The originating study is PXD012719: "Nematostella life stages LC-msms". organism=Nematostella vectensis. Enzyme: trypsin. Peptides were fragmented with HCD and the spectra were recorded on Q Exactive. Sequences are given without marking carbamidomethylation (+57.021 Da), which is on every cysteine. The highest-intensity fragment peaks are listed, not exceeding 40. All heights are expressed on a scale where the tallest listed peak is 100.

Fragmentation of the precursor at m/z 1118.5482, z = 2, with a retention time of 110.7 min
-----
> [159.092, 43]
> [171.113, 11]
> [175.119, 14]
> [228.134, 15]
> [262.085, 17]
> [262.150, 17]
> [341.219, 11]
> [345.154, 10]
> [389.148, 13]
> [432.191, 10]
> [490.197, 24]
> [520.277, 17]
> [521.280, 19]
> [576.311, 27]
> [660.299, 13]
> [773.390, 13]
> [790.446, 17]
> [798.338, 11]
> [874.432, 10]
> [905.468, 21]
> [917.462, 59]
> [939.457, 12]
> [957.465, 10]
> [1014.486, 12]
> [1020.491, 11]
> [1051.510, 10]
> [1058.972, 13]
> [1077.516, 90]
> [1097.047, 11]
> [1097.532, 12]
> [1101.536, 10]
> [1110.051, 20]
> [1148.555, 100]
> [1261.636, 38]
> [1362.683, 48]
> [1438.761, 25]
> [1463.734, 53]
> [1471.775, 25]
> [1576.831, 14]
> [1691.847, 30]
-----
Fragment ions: 171.113 -> b2 | 175.119 -> y1 | 262.085 -> int(TC) | 262.150 -> y2 | 389.148 -> int(CID) | 432.191 -> b4 | 490.197 -> int(TCID) | 576.311 -> y5 | 660.299 -> b6 | 773.390 -> b7 | 790.446 -> y7 | 874.432 -> b8 | 905.468 -> y8 | 957.465 -> b9-H2O | 1020.491 -> y9 | 1077.516 -> y10 | 1110.051 -> precursor-NH3++ | 1148.555 -> y11 | 1261.636 -> y12 | 1362.683 -> y13 | 1463.734 -> y14 | 1576.831 -> y15 | 1691.847 -> y16
Sequence: AVTCIDLTTLAGDDTITNVSR, fairly high
Modifications: only the fixed ones
Calculated mass: 2235.1053 Da
Error: -10.5 ppm
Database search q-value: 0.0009
Neutral mass: 2235.082 Da
Residues the ladder does not order: A1-V2, T3-C4, T15-I16, T17-V19